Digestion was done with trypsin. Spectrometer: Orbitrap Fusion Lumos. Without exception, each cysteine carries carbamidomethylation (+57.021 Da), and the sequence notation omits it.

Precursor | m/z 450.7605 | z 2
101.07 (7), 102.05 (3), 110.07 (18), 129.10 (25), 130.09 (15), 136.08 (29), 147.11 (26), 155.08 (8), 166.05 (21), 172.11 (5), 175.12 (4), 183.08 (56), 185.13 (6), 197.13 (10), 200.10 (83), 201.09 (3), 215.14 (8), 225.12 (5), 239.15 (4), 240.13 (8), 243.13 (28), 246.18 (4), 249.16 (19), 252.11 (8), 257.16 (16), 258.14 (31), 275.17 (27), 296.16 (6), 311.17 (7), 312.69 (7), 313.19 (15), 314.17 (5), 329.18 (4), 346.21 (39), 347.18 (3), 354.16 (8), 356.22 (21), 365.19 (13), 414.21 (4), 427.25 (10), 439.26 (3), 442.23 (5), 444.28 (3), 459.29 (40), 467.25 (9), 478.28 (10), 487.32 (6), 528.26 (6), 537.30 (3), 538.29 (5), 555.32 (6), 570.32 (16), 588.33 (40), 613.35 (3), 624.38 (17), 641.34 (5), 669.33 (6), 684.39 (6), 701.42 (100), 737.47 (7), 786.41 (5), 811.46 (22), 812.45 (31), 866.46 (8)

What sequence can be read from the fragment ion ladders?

A precursor at m/z 450.7605 with charge 2+ means a neutral mass of 899.506 Da.

Here is the y series, read from the C-terminus and starting from water plus a proton (19.018):
y1 147.11: +128.09 = K
y2 275.17: +128.06 = Q
y3 346.21: +71.04 = A
y4 459.29: +113.08 = L/I
y5 588.33: +129.04 = E
y6 701.42: +113.09 = L/I
MH+ minus the last y ion: 199.09 = tentatively A + Q, order unknown

b ladder, read from the N-terminal end, beginning with a proton (1.007):
b2 200.10: +199.09 = tentatively A + Q, order unknown
b3 313.19: +113.09 = L/I
b4 442.23: +129.04 = E
b5 555.32: +113.09 = L/I
Final b -> MH+ less water: 327.18 = an open gap

Result: <199.09>LELAQK, incomplete where a mass is shown. I and L are not distinguished.

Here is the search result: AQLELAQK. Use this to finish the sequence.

AQ accounts for the 199.09 gap (calc. 199.096).
Whole peptide: calculated 899.508 Da, measured 899.506.

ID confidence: 99%
Ions assigned:
- 701.42: y6
- 200.10: b2
- 183.08: b2-NH3
- 459.29: y4
- 588.33: y5
- 346.21: y3
- 812.45: y7-NH3
- 258.14: y2-NH3
- 243.13: internal LE
- 275.17: y2
- 147.11: y1
- 129.10: y1-H2O
- 811.46: y7-H2O
- 356.22: internal LEL
- 570.32: y5-H2O
- 257.16: y2-H2O
- 130.09: y1-NH3
- 313.19: b3
- 427.25: internal LELA
- 215.14: internal LE-CO
- 101.07: immonium Q
- 684.39: y6-NH3
- 555.32: b5
- 296.16: b3-NH3
- 185.13: internal LA
- 538.29: b5-NH3
- 314.17: internal ELA
- 225.12: internal LE-H2O
- 172.11: a2
- 442.23: b4
- 329.18: y3-NH3
- 537.30: b5-H2O
- 102.05: immonium E